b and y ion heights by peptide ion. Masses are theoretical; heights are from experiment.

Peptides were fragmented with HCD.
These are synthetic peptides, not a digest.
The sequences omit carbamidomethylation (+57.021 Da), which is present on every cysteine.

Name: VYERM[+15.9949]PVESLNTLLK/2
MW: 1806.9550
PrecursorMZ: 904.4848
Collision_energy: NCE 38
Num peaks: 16
147.113 999 y1
260.197 729 y2
263.139 333 b2
373.281 254 y3
446.223 130 b7++
474.329 195 y4
510.745 154 b8++
548.283 522 b4
554.261 202 b9++
588.372 102 y5
695.318 234 b5
891.439 211 b7
917.530 108 y8
1020.482 344 b8
1107.514 464 b9
1220.598 392 b10

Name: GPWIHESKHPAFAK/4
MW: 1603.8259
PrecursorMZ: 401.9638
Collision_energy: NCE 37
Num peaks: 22
147.113 689 y1
155.081 614 b2
183.113 62 y3++
218.150 543 y2
267.158 487 y5++
296.156 153 b5++
335.687 64 y6++
341.161 182 b3
358.182 45 b9+++
365.218 555 y3
384.537 74 y10+++
399.735 24 y7++
436.255 725 y4
454.245 127 b4
484.258 59 y12+++
507.772 30 y9++
533.308 999 y5
576.301 180 y10++
591.304 158 b5
670.367 146 y6
885.494 128 y8
1014.537 76 y9

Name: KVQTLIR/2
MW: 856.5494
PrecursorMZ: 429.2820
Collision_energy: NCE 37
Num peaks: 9
175.119 999 y1
228.171 123 b2
288.203 128 y2
356.229 44 b3
401.287 121 y3
502.335 408 y4
570.361 15 b5
630.393 820 y5
729.462 845 y6

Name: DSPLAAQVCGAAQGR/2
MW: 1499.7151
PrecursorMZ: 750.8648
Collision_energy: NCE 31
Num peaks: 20
175.119 58 y1
232.140 111 y2
300.119 122 b3
360.199 76 y3
413.203 172 b4
431.236 130 y4
484.240 219 b5
502.273 45 y5
555.277 139 b6
559.295 250 y6
649.835 373 y13++
683.336 65 b7
719.325 758 y7
782.404 61 b8
818.394 622 y8
946.452 707 y9
1017.489 999 y10
1088.527 632 y11
1201.611 118 y12
1298.663 22 y13

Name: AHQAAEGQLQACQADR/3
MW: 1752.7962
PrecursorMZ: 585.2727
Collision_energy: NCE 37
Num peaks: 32
175.119 369 y1
209.103 272 b2
240.122 11 b5++
290.146 85 y2
304.643 35 b6++
325.140 55 y5++
333.154 70 b7++
337.162 311 b3
360.658 9 y6++
361.183 170 y3
397.183 37 b8++
408.199 268 b4
453.725 27 b9++
479.236 347 b5
481.230 13 y8++
489.242 224 y4
517.754 8 b10++
545.259 9 y9++
553.273 16 b11++
608.279 418 b6
638.291 7 y11++
649.272 531 y5
665.300 176 b7
720.309 999 y6
793.359 543 b8
848.368 502 y7
906.443 80 b9
961.452 181 y8
1034.501 13 b10
1089.511 6 y9
1105.538 7 b11
1146.532 8 y10

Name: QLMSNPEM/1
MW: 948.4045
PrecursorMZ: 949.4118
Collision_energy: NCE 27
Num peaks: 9
242.150 224 b2
373.190 201 b3
376.154 999 y3
460.222 74 b4
490.197 198 y4
574.265 207 b5
671.318 67 b6
708.269 53 y6
800.361 58 b7

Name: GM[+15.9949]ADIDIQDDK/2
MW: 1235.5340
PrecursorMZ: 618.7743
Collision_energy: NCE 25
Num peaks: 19
147.113 58 y1
205.064 506 b2
262.140 94 y2
276.101 188 b3
377.167 135 y3
391.128 143 b4
423.714 8 y7++
504.212 150 b5
505.225 208 y4
516.746 9 y9++
590.264 79 y10++
732.323 73 b7
733.336 535 y6
846.420 254 y7
860.382 38 b8
961.447 405 y8
975.409 31 b9
1032.484 999 y9
1090.436 13 b10

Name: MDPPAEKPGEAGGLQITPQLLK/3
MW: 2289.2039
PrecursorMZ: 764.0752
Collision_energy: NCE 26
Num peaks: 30
147.113 107 y1
187.144 19 y3++
247.075 395 b2
260.197 70 y2
344.127 92 b3
350.224 19 y6++
373.281 55 y3
441.180 49 b4
470.795 84 y8++
527.337 24 y9++
598.392 504 y5
641.260 27 b6
675.822 42 b14++
699.440 629 y6
739.851 115 b15++
761.435 109 y15++
812.524 709 y7
825.483 44 y16++
890.004 64 y17++
925.523 152 y18++
940.583 449 y8
974.049 999 y19++
1022.576 740 y20++
1053.667 56 y9
1080.089 57 y21++
1110.688 52 y10
1123.509 31 b11
1167.710 77 y11
1350.636 33 b14
1521.864 107 y15

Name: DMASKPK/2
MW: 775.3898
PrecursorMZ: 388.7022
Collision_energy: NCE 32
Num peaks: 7
147.113 222 y1
244.166 959 y2
247.075 257 b2
331.189 41 y6++
372.261 104 y3
459.293 274 y4
530.330 999 y5